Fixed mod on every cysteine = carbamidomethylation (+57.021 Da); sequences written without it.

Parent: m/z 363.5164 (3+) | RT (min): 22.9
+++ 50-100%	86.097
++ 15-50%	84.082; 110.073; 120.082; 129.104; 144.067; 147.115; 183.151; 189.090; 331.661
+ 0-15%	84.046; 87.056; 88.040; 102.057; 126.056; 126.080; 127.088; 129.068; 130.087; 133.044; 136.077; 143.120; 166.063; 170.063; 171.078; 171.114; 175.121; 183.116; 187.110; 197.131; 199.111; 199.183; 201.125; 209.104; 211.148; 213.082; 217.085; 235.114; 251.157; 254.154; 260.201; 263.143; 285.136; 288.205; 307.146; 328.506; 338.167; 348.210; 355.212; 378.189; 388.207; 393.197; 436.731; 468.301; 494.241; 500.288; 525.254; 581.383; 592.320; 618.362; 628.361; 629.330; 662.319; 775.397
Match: DTPLHFACK, very high
Modifications: only the fixed ones
Chemical formula: C48H73N13O14S
Mass error: +14.0 ppm
Explained intensity: 64%
Source protein: Ankyrin repeat and LEM domain-containing protein 2 (ANKLE2, Q86XL3)
Protein positions: 413-421
Precursor neutral mass: 1087.527 Da
Residues whose order the peaks leave open: D1-T2
Explained peaks: 84.082: Imm-K-NH3 | 86.097: Imm-L/I | 88.040: a1 | 110.073: Imm-H | 120.082: Imm-F | 129.104: y1-H2O | 130.087: y1-NH3 | 133.044: Imm-C(cam) | 147.115: y1 | 171.114: int TP-CO | 183.151: int PL-CO | 189.090: a2 | 199.111: int TP | 211.148: int PL | 217.085: b2 | 285.136: int HF | 307.146: y2 | 331.661: y5^2 | 348.210: int PLH | 378.189: y3 | 388.207: y6^2 | 436.731: y7^2 | 525.254: y4 | 662.319: y5 | 775.397: y6

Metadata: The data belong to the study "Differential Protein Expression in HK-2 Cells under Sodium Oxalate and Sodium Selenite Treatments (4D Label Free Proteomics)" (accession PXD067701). Taxonomy: Homo sapiens. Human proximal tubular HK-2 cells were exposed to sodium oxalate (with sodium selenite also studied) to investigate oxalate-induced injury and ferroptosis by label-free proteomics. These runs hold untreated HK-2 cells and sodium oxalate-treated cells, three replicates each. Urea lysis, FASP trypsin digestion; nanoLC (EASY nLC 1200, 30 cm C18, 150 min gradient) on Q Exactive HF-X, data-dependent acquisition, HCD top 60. Conditions of this sample: strain: HK-2; material: cells; treatment: sodium oxalate. Protease for the digest: trypsin. Fragmented by HCD.